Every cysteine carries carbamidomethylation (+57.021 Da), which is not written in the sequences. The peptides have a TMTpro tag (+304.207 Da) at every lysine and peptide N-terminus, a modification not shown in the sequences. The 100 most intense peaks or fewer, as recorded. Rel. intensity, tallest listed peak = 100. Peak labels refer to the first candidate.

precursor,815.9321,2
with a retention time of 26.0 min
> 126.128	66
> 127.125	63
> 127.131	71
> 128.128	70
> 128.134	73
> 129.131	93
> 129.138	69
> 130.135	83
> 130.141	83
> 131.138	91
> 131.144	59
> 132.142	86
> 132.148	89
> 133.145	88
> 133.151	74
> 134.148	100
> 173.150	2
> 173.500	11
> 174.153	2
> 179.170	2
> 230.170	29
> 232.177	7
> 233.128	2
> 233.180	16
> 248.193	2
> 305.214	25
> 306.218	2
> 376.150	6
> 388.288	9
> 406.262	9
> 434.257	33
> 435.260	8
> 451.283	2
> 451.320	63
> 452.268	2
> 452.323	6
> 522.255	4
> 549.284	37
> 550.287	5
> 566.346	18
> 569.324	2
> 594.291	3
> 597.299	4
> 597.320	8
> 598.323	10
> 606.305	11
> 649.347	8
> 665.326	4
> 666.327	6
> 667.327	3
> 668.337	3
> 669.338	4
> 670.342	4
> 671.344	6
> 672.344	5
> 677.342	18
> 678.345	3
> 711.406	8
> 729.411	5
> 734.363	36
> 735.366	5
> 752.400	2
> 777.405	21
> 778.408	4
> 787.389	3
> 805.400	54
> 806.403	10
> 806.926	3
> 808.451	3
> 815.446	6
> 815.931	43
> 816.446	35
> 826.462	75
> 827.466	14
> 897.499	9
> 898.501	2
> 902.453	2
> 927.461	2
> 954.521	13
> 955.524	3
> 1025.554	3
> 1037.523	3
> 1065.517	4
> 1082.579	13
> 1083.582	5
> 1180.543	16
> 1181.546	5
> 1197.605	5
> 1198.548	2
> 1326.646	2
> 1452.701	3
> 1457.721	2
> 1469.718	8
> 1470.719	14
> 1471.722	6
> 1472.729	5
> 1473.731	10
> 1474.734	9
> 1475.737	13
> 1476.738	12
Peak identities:
ion	m/z
y_1	451.320
y_2	566.346
y_3	729.411
y_4	826.462
y_5	897.499
y_6	954.521
y_7	1025.554
y_8	1082.579
y_9	1197.605
b_1	434.257
b_2	549.284
b_3	606.305
b_4	677.342
b_5	734.363
b_6	805.400
b_7	902.453
b_8	1065.517
b_9	1180.543
y_4-H2O	808.451
b_6-H2O	787.389
a_1	406.262
a_4	649.347
a_6	777.405
a_8	1037.523
precursor-H2O(2+)	806.926
precursor(2+)	815.931
int. PYD	376.150
tag ion	305.214
reporter ion	126.128
reporter ion	127.125
reporter ion	127.131
reporter ion	128.128
reporter ion	128.134
reporter ion	129.131
reporter ion	129.138
reporter ion	130.135
reporter ion	130.141
reporter ion	131.138
reporter ion	131.144
reporter ion	132.142
reporter ion	132.148
reporter ion	133.145
reporter ion	133.151
reporter ion	134.148
tag ion isotope	306.218
b_1 isotope	435.260
y_1 isotope	452.323
b_2 isotope	550.287
b_4 isotope	678.345
b_5 isotope	735.366
a_6 isotope	778.408
b_6 isotope	806.403
y_4 isotope	827.466
y_5 isotope	898.501
y_6 isotope	955.524
y_8 isotope	1083.582
b_9 isotope	1181.546
Putative peptide: EDGAGAPYDK (0.99)
Theoretical neutral mass: 1629.8495 Da | Precursor error: +0.1 ppm | Bond coverage: 9 of 9 | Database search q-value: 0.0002 | Source protein: Ras-related GTP-binding protein (Rragd, A0A9K3Y831) | Measured neutral mass: 1629.850 Da | Stretches of unproven order: none

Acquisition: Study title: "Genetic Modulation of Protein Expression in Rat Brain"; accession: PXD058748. Species of origin: Rattus norvegicus. Sample conditions: material: whole brain. Protein cleavage by trypsin. Instrument used: Orbitrap Fusion. Fragmentation used: HCD.